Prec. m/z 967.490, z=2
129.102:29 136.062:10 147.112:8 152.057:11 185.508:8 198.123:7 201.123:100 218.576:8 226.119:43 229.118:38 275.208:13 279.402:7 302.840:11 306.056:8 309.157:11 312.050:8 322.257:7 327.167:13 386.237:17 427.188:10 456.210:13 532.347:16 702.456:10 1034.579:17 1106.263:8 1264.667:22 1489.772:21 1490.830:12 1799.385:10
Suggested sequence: DITDPQTESSASGLKEKK 0.90
Molecular formula: C80H136N22O33
Calculated monoisotopic mass: 1932.9640 Da
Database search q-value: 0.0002
Observed mass: 1932.965 Da
Order not shown by the fragments: D1-I2, T3-D4, P5-Q6, T7-E8, S9-S12, G13-L14, K15-E16
Ion assignments: 129.102 (y(1)-18) | 147.112 (y(1)) | 198.123 (int. PQ-28) | 201.123 (a(2)) | 226.119 (int. PQ) | 229.118 (b(2)) | 275.208 (y(2)) | 309.157 (int. PQT-18) | 327.167 (int. PQT) | 386.237 (y(3)-18) | 427.188 (b(4)-18) | 456.210 (int. PQTE) | 532.347 (y(4)) | 702.456 (y(6)) | 1034.579 (y(10)) | 1264.667 (y(12)) | 1489.772 (y(14))

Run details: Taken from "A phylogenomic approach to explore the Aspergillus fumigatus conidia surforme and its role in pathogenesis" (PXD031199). Conditions of this sample: material: conidial surface peptides (trypsin shaving); medium: potato dextrose agar. Cleavage enzyme: trypsin. Recorded on Q Exactive HF.